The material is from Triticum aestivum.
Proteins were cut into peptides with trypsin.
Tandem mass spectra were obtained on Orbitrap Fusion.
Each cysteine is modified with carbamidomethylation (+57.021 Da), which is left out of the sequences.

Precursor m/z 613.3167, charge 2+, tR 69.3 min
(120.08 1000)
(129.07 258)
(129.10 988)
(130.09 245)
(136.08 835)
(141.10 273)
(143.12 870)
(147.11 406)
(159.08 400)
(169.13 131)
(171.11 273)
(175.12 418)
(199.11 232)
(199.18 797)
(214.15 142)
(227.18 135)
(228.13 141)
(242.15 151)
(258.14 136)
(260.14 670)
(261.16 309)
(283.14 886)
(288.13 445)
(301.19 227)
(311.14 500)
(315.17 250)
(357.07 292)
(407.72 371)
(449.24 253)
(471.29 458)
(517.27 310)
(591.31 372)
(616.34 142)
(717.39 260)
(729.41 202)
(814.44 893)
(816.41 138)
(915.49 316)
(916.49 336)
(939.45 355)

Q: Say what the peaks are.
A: {"175.12": "y1", "517.27": "y4", "616.34": "y5", "717.39": "y6", "814.44": "y7", "407.72": "y7^2", "915.49": "y8", "311.14": "b2", "449.24": "y8-H2O^2", "283.14": "a2", "315.17": "TVN internal", "120.08": "imm F", "136.08": "imm Y", "916.49": "y8 13C"}

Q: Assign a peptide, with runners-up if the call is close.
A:
- FYTPTVNVER (very high)

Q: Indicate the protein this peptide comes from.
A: Large ribosomal subunit protein uL15/eL18 domain-containing protein (CFC21_028780, A0A9R1JES6), residues 68 to 77 (other genes whose proteins hold it: 1).

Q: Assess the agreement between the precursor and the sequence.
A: m/z (calc) = 613.3142; error = +4.0 ppm.

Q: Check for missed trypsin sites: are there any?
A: It has none.